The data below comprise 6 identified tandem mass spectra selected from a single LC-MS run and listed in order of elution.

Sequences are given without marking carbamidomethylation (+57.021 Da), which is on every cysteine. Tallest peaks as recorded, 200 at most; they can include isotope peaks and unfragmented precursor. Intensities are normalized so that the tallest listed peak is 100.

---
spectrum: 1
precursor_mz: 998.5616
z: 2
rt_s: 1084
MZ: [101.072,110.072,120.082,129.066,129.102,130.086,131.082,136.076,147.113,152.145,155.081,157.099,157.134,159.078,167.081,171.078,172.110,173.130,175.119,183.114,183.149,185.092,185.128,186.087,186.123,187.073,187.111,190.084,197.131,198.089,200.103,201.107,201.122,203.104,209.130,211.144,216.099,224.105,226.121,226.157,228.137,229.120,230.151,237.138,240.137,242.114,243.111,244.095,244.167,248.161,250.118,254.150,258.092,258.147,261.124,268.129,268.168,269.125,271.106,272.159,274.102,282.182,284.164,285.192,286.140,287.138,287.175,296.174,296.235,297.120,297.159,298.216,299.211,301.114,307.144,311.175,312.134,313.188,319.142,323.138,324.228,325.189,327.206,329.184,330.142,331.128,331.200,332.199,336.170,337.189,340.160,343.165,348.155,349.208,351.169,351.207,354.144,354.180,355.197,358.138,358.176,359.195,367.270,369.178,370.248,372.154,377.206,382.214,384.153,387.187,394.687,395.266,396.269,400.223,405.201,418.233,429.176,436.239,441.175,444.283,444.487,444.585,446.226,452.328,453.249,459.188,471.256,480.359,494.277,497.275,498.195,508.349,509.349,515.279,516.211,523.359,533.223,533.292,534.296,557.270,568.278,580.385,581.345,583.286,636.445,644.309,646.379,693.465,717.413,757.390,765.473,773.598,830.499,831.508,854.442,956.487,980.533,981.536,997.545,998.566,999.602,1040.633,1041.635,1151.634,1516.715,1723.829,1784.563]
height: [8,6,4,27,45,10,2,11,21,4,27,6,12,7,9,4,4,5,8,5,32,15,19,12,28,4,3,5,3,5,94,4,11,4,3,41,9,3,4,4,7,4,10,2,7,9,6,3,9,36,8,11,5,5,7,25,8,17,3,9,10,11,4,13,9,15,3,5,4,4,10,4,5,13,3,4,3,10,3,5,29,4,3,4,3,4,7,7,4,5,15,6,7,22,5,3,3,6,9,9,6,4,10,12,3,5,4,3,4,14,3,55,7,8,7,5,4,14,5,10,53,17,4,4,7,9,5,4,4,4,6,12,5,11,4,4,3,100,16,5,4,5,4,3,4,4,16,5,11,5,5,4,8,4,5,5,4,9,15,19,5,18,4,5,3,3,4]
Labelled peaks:
* 101.072 = a2
* 129.066 = b2
* 129.102 = y1-H2O
* 130.086 = y1-NH3
* 147.113 = y1
* 172.110 = a3
* 200.103 = b3
* 201.107 = b3 isotope
* 230.151 = y2-H2O
* 244.095 = internal ADG
* 248.161 = y2
* 254.150 = internal ALS-H2O
* 268.129 = internal PST-H2O
* 272.159 = internal ALS
* 274.102 = internal SAD
* 282.182 = internal ALP
* 285.192 = a4
* 286.140 = internal PST
* 301.114 = internal DGQ
* 313.188 = b4
* 324.228 = internal PII
* 331.128 = internal SADG
* 331.200 = y3-H2O
* 349.208 = y3
* 358.138 = internal DGQG
* 372.154 = internal ADGQ
* 382.214 = b5-H2O
* 387.187 = internal LSAD
* 395.266 = internal PIIA
* 396.269 = internal PIIA isotope
* 400.223 = b5
* 418.233 = y4-H2O
* 436.239 = y4
* 453.249 = b6-H2O
* 471.256 = b6
* 508.349 = internal PIIAL
* 509.349 = internal PIIAL isotope
* 515.279 = y5-H2O
* 533.292 = y5
* 534.296 = y5 isotope
* 568.278 = b7-H2O
* 646.379 = y6
* 717.413 = y7
* 830.499 = y8
* 831.508 = y8 isotope
* 956.487 = b11
* 1040.633 = y10
* 1041.635 = y10 isotope
Rank 1: GAALSADGQGKPIIALPSTTK (0.99)
Modified residues: none
Calculated monoisotopic mass: 1995.1001 Da
Error: +4.3 ppm
Backbone bonds with an ion: 14 of 20
Residues the ladder does not order: G1-A2, D7-K11, P12-I13

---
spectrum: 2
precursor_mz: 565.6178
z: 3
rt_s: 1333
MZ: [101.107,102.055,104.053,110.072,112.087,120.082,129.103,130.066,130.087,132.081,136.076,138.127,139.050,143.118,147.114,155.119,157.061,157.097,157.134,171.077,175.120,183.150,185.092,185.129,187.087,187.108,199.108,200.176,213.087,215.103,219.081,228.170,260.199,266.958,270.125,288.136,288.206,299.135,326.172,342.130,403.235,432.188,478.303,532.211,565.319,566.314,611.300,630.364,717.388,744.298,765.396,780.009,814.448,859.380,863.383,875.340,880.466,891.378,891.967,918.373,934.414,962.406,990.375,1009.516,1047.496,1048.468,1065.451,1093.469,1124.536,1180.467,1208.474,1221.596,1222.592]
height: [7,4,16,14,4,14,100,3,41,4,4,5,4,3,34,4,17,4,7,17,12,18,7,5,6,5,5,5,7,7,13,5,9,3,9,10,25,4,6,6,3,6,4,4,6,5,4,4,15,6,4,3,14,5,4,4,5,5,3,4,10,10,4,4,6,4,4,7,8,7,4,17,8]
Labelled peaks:
* 101.107 = a1
* 102.055 = imm(E)
* 104.053 = imm(M)
* 112.087 = imm(R-NH3)
* 120.082 = imm(F)
* 129.103 = y1-H2O
* 130.087 = y1-NH3
* 147.114 = y1
* 200.176 = a2
* 228.170 = b2
* 260.199 = y2
* 326.172 = b3-NH3
* 342.130 = internal PDE
* 478.303 = y4
* 611.300 = y10^2+
* 744.298 = internal PDEMRD
* 880.466 = y7
* 1009.516 = y8
* 1124.536 = y9
* 1221.596 = y10
* 1222.592 = y10 isotope
Rank 1: KVDMPDEMRDFALK (0.99)
Modified residues: none
Calculated monoisotopic mass: 1693.8168 Da
Error: +8.7 ppm
Backbone bonds with an ion: 8 of 13
Residues the ladder does not order: K1-V2, D3-M4, M8-D10, F11-A12

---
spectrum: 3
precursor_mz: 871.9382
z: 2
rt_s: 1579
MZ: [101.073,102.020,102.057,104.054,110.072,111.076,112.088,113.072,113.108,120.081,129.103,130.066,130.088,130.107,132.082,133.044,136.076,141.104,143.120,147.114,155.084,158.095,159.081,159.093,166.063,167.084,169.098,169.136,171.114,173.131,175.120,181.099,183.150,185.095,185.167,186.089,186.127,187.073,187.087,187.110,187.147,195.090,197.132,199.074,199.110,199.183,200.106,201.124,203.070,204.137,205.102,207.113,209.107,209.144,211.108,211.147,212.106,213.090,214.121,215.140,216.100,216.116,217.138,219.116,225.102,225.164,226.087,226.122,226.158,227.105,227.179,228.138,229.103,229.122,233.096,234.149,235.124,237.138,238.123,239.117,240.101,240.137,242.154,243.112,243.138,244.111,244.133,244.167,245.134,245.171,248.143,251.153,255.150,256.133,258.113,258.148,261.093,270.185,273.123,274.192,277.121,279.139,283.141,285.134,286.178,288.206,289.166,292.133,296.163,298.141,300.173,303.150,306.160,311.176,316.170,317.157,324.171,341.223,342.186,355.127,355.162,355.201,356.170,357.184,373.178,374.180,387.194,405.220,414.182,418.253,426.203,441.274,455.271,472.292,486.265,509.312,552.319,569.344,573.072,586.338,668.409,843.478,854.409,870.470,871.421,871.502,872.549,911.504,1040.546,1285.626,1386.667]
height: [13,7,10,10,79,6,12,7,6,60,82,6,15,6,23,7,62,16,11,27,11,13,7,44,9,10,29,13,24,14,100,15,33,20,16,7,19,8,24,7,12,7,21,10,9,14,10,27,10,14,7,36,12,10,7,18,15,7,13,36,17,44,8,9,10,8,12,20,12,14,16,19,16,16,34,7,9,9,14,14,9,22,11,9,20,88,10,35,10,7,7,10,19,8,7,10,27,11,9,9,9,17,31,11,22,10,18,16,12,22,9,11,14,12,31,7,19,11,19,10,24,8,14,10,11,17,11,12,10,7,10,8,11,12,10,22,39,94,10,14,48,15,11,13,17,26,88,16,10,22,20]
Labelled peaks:
* 101.073 = imm(Q)
* 102.057 = imm(E)
* 104.054 = imm(M)
* 112.088 = imm(R-NH3)
* 158.095 = y1-NH3
* 159.093 = imm(W)
* 175.120 = y1
* 216.100 = internal TGG
* 216.116 = a2
* 244.111 = b2
* 274.192 = y2
* 296.163 = internal PPT
* 455.271 = y4-NH3
* 472.292 = y4
* 552.319 = y5-NH3
* 569.344 = y5
* 668.409 = y6
* 911.504 = y8
* 1040.546 = y9
* 1285.626 = y12
* 1386.667 = y13
Rank 1: GWITGGMEQDVPPTVR (0.99)
Modified residues: none
Calculated monoisotopic mass: 1741.8458 Da
Error: +9.2 ppm
Backbone bonds with an ion: 10 of 15
Source protein: Metallo-beta-lactamase domain-containing protein 1 (CLF_110437, G7YKQ7)
Location: 142-157
Residues the ladder does not order: G1-W2, G5-M7, Q9-D10, P13-T14

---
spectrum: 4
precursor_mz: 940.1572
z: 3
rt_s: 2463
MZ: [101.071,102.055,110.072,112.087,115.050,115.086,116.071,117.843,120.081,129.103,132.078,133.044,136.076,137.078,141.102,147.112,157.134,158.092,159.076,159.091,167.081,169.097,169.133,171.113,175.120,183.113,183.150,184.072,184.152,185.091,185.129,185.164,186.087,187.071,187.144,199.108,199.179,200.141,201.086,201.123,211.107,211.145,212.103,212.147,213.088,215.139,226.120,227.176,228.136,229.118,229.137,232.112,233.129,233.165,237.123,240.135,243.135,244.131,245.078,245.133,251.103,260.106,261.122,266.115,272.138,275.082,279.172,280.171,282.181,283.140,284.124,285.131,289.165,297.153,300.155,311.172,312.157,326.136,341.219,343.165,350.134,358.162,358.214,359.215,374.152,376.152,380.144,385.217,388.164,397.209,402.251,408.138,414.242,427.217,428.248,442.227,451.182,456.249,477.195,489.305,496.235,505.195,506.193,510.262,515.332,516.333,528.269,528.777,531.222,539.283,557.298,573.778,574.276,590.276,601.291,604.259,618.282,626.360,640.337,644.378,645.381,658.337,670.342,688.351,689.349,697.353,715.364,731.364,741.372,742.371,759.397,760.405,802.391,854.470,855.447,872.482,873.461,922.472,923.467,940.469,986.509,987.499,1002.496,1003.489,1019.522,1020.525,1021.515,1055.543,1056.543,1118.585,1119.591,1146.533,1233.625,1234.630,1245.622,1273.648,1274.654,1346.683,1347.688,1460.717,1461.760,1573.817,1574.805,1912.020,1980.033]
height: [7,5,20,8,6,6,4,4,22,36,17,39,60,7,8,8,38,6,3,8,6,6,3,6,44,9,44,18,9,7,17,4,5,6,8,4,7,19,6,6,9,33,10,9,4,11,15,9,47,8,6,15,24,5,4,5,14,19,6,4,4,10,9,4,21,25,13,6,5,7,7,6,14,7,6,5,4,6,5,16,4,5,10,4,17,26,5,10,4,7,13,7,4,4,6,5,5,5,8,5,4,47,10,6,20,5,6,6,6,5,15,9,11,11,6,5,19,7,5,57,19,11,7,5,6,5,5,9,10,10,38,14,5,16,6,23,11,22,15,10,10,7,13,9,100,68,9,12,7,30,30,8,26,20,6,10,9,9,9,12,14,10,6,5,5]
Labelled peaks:
* 102.055 = imm(E)
* 112.087 = imm(R-NH3)
* 133.044 = imm(C(cam))
* 136.076 = imm(Y)
* 137.078 = imm(Y) isotope
* 157.134 = a2
* 158.092 = y1-NH3
* 175.120 = y1
* 185.129 = b2
* 187.144 = internal TI-CO
* 200.141 = internal IN-CO
* 201.123 = internal LD-CO
* 215.139 = internal TI
* 227.176 = internal II
* 228.136 = internal IN
* 229.118 = internal LD
* 229.137 = internal IN isotope
* 232.112 = internal CV-CO
* 233.129 = internal PY-CO
* 243.135 = internal EI
* 244.131 = internal DK
* 245.078 = internal DE
* 245.133 = internal DK isotope
* 260.106 = internal CV
* 261.122 = internal PY
* 272.138 = y2-NH3
* 275.082 = internal NC
* 289.165 = y2
* 300.155 = b3
* 312.157 = internal DVP
* 341.219 = internal INL
* 343.165 = internal NLD
* 358.162 = internal DEI
* 374.152 = internal NCV
* 376.152 = internal PYD
* 385.217 = y3-NH3
* 388.164 = internal INC
* 402.251 = y3
* 428.248 = b4
* 456.249 = internal INLD
* 505.195 = internal PYDE
* 510.262 = y8^2+
* 515.332 = y4
* 516.333 = y4 isotope
* 539.283 = b5-H2O
* 557.298 = b5
* 573.778 = b10^2+
* 574.276 = b10^2+ isotope
* 618.282 = internal PYDEI
* 626.360 = y5-H2O
* 640.337 = b6-H2O
* 644.378 = y5
* 645.381 = y5 isotope
* 658.337 = b6
* 731.364 = internal PYDEII
* 741.372 = b7-H2O
* 742.371 = b7-H2O isotope
* 759.397 = b7
* 760.405 = b7 isotope
* 854.470 = b8-H2O
* 855.447 = b8-NH3
* 872.482 = b8
* 922.472 = y7
* 923.467 = y7 isotope
* 986.509 = b9
* 1002.496 = y8-NH3
* 1019.522 = y8
* 1020.525 = y8 isotope
* 1021.515 = b18-H2O^2+
* 1118.585 = y9
* 1119.591 = y9 isotope
* 1146.533 = b10
* 1233.625 = y10
* 1234.630 = y10 isotope
* 1245.622 = b11
* 1346.683 = y11
* 1347.688 = y11 isotope
* 1460.717 = y12
* 1573.817 = y13
Rank 1: ALDKETTINCVINLDVPYDEIINR (0.99)
Modified residues: only the fixed ones
Calculated monoisotopic mass: 2817.4219 Da
Error: +9.9 ppm
Backbone bonds with an ion: 21 of 23
Residues the ladder does not order: A1-L2, Y18-D19

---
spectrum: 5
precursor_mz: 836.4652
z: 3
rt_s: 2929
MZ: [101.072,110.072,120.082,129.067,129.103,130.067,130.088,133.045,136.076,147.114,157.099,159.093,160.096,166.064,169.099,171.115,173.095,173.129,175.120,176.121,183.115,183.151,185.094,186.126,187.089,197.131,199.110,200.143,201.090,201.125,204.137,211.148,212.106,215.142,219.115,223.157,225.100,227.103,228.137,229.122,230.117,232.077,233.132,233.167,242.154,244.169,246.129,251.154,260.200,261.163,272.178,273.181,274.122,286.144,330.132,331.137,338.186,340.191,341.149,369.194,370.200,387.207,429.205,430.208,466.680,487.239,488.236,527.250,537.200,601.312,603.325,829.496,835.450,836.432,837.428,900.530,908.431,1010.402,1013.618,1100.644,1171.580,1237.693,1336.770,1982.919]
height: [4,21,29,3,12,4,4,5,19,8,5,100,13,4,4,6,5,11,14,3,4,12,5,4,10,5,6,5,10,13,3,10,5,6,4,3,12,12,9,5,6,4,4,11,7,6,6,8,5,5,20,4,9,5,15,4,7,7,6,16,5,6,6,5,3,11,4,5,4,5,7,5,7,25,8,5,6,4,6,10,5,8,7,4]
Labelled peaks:
* 101.072 = imm(Q)
* 110.072 = imm(H)
* 120.082 = imm(F)
* 136.076 = imm(Y)
* 175.120 = y1
* 176.121 = y1 isotope
* 212.106 = internal TGA-H2O
* 230.117 = internal TGA
* 233.167 = a2
* 261.163 = b2
* 338.186 = internal HSI
* 601.312 = b6-NH3
* 603.325 = y6
* 829.496 = y8
* 900.530 = y9
* 1013.618 = y10
* 1100.644 = y11
* 1171.580 = b10
* 1237.693 = y12
* 1336.770 = y13
Rank 1: IFQTGAYYNLVHSIALLGATQAR (0.90)
Modified residues: none
Calculated monoisotopic mass: 2506.3332 Da
Error: +16.2 ppm
Backbone bonds with an ion: 9 of 22
Residues the ladder does not order: I1-F2, Q3-L10, G18-A22

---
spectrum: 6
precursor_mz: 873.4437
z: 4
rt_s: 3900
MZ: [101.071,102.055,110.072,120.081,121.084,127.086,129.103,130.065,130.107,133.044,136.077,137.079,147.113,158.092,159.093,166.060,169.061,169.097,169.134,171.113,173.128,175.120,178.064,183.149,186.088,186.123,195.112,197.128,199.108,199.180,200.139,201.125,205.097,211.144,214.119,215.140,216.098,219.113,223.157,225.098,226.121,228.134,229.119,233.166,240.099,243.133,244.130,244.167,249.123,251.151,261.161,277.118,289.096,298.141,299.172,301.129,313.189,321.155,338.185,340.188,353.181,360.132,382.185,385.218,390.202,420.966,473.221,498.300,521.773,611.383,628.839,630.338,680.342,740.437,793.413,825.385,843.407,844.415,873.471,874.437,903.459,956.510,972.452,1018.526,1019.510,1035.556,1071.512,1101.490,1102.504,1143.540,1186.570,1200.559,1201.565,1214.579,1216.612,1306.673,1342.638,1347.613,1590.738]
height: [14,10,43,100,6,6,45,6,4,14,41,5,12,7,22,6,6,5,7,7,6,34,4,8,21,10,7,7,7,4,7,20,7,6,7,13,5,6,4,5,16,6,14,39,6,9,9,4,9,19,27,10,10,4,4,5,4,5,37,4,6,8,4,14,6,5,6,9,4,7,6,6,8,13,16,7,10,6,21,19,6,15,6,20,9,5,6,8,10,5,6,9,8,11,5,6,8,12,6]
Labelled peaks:
* 101.071 = imm(Q)
* 102.055 = imm(E)
* 110.072 = imm(H)
* 120.081 = imm(F)
* 121.084 = imm(F) isotope
* 136.077 = imm(Y)
* 137.079 = imm(Y) isotope
* 158.092 = y1-NH3
* 159.093 = imm(W)
* 175.120 = y1
* 233.166 = a2
* 261.161 = b2
* 321.155 = y2-NH3
* 338.185 = y2
* 360.132 = internal CQA
* 390.202 = b3
* 680.342 = y5
* 843.407 = y6
* 844.415 = y6 isotope
* 956.510 = y7
* 1071.512 = y8
* 1200.559 = y9
* 1201.565 = y9 isotope
* 1347.613 = y10
* 1590.738 = y12
Rank 1: LFELCQAIVHSFPTGSIDKFEDIYGWVYR (0.90)
Modified residues: only the fixed ones
Calculated monoisotopic mass: 3489.7067 Da
Error: +11.1 ppm
Backbone bonds with an ion: 11 of 28
Residues the ladder does not order: L1-F2, L4-I17, D18-K19, G25-V27

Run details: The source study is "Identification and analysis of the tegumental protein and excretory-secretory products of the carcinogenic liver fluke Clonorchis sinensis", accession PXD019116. Species in the dataset: Rattus norvegicus and Clonorchis sinensis. The proteins had been digested by trypsin. Acquisition was done on LTQ Orbitrap Elite.